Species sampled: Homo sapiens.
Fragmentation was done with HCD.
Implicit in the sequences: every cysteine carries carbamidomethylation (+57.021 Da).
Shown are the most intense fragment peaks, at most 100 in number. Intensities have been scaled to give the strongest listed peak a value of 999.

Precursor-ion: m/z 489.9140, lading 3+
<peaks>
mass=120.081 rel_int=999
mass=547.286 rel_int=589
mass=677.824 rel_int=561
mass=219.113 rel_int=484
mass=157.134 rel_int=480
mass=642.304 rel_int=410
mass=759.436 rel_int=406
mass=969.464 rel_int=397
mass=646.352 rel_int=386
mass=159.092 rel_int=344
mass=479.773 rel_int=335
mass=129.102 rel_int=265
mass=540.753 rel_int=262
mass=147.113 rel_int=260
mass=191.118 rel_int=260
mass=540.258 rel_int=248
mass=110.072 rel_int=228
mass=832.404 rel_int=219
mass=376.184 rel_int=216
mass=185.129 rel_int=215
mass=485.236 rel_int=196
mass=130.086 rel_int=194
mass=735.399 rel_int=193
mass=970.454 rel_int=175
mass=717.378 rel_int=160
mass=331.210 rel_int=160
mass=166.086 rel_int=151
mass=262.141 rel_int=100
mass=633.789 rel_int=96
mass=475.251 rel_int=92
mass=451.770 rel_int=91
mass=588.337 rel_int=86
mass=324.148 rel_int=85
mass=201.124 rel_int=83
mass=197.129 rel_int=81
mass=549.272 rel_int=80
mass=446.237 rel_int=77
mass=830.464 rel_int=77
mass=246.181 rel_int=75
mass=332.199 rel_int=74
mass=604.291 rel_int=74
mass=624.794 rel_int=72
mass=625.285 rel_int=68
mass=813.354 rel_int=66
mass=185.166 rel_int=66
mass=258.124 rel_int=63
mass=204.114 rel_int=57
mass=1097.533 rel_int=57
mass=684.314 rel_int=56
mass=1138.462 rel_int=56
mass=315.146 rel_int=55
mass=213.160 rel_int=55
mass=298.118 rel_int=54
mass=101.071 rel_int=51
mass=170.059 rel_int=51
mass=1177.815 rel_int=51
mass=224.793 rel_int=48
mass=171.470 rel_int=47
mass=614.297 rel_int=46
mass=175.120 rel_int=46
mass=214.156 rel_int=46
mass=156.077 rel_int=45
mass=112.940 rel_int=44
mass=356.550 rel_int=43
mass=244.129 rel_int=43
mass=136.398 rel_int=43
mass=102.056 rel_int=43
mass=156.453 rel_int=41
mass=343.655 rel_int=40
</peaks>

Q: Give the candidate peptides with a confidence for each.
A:
1. LAWQHDLEVNDK (confidence 0.99)

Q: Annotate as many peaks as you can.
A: immonium Q = 101.07 | immonium E = 102.06 | immonium H = 110.07 | y1-H2O+ = 129.10 | y1-NH3+ = 130.09 | y1+ = 147.11 | a2+ = 157.13 | immonium W = 159.09 | b2+ = 185.13 | y2-H2O+ = 244.13 | int(AW) = 258.12 | y2+ = 262.14 | int(WQ) = 315.15 | y3+ = 376.18 | y4+ = 475.25 | y8++ = 485.24 | y9-H2O++ = 540.26 | y9-NH3++ = 540.75 | y5+ = 604.29 | y10-NH3++ = 633.79 | y10++ = 642.30 | y11++ = 677.82 | y6+ = 717.38 | y7+ = 832.40 | y8+ = 969.46 | y9+ = 1097.53